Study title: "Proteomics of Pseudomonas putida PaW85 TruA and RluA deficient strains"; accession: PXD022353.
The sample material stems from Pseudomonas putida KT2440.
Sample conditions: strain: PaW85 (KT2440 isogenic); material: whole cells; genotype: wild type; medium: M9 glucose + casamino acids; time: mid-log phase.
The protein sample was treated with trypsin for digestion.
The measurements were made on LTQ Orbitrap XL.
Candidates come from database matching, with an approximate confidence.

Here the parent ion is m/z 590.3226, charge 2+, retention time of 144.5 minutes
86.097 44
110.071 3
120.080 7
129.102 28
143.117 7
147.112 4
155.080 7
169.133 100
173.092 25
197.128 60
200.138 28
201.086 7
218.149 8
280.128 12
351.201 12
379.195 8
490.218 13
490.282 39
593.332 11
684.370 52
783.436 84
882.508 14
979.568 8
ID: EAPVVGYFVAK
Certainty: 99%
Modified residues: none; Calculated mass: 1178.6336 Da; Explained intensity: 82%; Bond coverage: 6 of 10; Taxon: Pseudomonas putida; Observed mass: 1178.631 Da; Residues whose order the peaks leave open: E1-A2, G6-V9
Peak assignments:
120.080	imm F
129.102	y1-H2O
147.112	y1
169.133	internal PV-CO
173.092	a2
197.128	internal PV
200.138	y2-H2O
201.086	b2
218.149	y2
280.128	b3-H2O
379.195	b4-H2O
490.282	y9^2
684.370	y6
783.436	y7
882.508	y8